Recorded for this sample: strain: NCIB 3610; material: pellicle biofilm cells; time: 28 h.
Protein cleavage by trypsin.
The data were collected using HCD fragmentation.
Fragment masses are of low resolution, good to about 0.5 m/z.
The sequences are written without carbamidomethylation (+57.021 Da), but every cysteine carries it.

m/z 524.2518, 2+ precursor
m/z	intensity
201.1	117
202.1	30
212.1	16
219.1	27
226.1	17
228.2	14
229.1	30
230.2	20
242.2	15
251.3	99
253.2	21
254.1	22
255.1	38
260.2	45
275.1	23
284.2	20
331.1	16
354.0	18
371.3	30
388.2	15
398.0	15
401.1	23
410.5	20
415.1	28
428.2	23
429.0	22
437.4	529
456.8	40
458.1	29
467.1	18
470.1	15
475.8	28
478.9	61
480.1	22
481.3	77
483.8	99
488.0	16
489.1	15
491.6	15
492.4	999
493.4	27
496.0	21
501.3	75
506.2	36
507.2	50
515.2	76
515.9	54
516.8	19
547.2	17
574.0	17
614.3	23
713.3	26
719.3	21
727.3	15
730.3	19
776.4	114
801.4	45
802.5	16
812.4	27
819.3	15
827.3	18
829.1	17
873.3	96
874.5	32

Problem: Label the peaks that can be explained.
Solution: y2 260.2, y6 719.3, y7 776.4, y8 873.3, y8^2 437.4, b3-H2O 254.1, y8 13C 874.5

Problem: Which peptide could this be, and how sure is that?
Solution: SSPGENSELK (very strong, 99%)

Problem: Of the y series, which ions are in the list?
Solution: y2, y6, y7 and y8.

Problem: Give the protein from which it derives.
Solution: Copper transport protein CutJ (cutJ, C0SP95), residues 30 to 39.

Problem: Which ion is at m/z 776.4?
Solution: It is y7 at m/z 776.4: the last 7 residues (GENSELK), charge 1+.

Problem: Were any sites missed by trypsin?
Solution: None present.